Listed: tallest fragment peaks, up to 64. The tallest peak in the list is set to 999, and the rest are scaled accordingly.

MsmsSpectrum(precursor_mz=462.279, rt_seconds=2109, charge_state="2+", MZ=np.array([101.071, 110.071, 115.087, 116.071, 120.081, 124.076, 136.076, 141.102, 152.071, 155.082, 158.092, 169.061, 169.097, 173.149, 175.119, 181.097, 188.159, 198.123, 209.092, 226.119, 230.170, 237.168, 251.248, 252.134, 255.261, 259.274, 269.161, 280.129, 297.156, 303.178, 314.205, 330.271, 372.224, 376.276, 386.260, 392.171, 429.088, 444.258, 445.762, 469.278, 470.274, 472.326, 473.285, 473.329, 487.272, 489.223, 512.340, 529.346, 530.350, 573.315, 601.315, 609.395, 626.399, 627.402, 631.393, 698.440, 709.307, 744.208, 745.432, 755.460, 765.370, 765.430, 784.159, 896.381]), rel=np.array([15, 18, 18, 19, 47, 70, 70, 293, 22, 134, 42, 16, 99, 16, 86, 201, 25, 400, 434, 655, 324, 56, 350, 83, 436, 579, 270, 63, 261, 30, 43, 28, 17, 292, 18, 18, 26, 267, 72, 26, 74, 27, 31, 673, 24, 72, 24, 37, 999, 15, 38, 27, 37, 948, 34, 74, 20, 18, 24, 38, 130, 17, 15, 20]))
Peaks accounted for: Q immonium (101.071), a(2) (141.102), b(2) (169.097), tag ion (230.170), PPG internal (252.134), a(3) (269.161), b(3)-NH3 (280.129), b(3) (297.156), y(4) 2+ (314.205), y(1) (376.276), y(3)-H2O (512.340), y(3) (530.350), y(4)-H2O (609.395), y(4) (627.402), y(5) (755.460)
What it could be:
1. APQPPGK[+229.1629] (likely, 70%)
2. APQPGPK[+229.1629] (long shot, 10%)
Two adjacent residues could be the other way round.
Observed mass: 922.543 Da

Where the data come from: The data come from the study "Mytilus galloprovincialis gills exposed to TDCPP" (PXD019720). Sampled organism(s): Mytilus galloprovincialis. Experimental condition: run type: fraction series; material: gills; mixed conditions: control, solvent control (acetone) and TDCPP 10 µg/L at 7 and 28 days; extract: high pH reversed-phase peptide fraction; fraction: fraction 2. The digestion used trypsin. For these measurements the instrument was LTQ Orbitrap Elite.